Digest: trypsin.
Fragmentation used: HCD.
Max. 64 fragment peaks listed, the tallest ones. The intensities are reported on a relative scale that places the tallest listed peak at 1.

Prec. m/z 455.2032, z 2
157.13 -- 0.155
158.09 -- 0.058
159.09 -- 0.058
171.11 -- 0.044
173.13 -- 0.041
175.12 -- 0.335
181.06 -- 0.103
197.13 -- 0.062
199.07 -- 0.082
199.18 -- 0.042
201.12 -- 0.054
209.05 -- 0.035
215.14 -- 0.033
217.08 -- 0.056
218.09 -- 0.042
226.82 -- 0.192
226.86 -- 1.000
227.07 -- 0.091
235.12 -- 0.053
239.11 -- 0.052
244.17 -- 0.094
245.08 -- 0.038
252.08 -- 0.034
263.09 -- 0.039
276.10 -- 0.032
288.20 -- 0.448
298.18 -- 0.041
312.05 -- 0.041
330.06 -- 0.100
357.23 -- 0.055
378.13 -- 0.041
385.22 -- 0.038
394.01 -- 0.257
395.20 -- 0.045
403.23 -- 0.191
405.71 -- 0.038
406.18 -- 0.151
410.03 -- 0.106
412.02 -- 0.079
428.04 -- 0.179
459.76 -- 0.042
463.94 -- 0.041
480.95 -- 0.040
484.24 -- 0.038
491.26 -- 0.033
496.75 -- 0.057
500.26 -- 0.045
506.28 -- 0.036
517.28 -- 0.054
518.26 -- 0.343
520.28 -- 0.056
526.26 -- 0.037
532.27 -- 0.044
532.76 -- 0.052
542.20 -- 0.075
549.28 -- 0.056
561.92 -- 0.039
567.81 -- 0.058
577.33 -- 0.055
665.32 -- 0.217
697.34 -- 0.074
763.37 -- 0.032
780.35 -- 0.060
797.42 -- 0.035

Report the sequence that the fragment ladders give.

Precursor (2+) at m/z 455.2032: neutral mass 908.392 Da.

Beginning at water plus a proton (19.018), read the y ions from the C-terminus:
y1 175.12: +156.10 = R
y2 288.20: +113.08 = L/I
y3 403.23: +115.03 = D
y4 518.26: +115.03 = D
y5 665.32: +147.06 = F
y6 780.35: +115.03 = D
Delta mass, final y ion to intact peptide (MH+): 129.05 = E

The spectrum matches EDFDDLR, whose calculated mass is 908.388 Da. Note that the steps do not separate L from I.

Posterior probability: 99%
Peak identities: y1-NH3 = 158.09, y1 = 175.12, a2 = 217.08, b2-H2O = 227.07, b2 = 245.08, y2 = 288.20, DFD internal = 378.13, y3-H2O = 385.22, y3 = 403.23, y4 = 518.26, y5 = 665.32, y6 = 780.35